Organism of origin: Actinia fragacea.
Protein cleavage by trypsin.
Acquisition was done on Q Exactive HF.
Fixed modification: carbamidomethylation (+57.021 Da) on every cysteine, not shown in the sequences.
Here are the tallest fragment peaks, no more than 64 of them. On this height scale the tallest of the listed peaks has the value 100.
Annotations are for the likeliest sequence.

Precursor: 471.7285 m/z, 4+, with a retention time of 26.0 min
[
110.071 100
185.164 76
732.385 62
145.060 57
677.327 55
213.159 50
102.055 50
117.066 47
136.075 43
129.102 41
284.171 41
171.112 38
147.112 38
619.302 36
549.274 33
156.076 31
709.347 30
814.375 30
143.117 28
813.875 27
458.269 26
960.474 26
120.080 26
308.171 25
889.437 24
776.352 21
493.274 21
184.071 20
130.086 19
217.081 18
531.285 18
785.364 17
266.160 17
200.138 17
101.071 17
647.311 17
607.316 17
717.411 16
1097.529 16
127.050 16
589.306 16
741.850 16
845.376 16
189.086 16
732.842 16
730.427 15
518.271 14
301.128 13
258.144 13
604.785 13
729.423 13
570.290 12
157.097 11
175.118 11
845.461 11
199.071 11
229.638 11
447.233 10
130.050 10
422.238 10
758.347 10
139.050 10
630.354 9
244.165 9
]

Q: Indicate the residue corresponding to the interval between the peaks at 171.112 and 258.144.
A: Taking the difference yields 87.032, in agreement with serine (S), residue mass 87.032.

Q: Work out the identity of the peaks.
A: {"y1 +K": 147.112, "y2 +H": 284.171, "y3 +Y": 447.233, "y4 +A": 518.271, "y5 +E": 647.311, "y6 +E": 776.352, "y7 +L": 889.437, "y8 +A": 960.474, "y9 +H": 1097.529, "y9++": 549.274, "y12++ +GAQ": 677.327, "y13++ +E": 741.850, "y14++ +S": 785.364, "y15++ +G": 813.875, "b2 +IG": 171.112, "b3 +S": 258.144, "y1-H2O": 129.102, "y1-NH3": 130.086, "y2-H2O": 266.160, "y6-H2O": 758.347, "y10-NH3++": 604.785, "y13-H2O++": 732.842, "a2": 143.117, "int(GS-CO)": 117.066, "int(GS-H2O)": 127.050, "int(GS)": 145.060, "int(SE-CO)": 189.086, "int(SE-H2O)": 199.071, "int(SE)": 217.081, "int(YH)": 301.128, "imm. Q": 101.071, "imm. E": 102.055, "imm. H": 110.071, "imm. Y": 136.075, "y15++ isotope": 814.375}

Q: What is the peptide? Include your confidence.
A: IGSGSEGAQHALEEAYHK 99%

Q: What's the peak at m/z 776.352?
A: For m/z 776.352, the assignment is y6: the last 6 residues (EEAYHK), charge 1+.

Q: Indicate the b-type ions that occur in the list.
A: b2 and b3.

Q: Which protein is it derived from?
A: Proteasome subunit alpha type (LOC116305451, A0A6P8IZM9, Actinia tenebrosa), residues 170 to 187.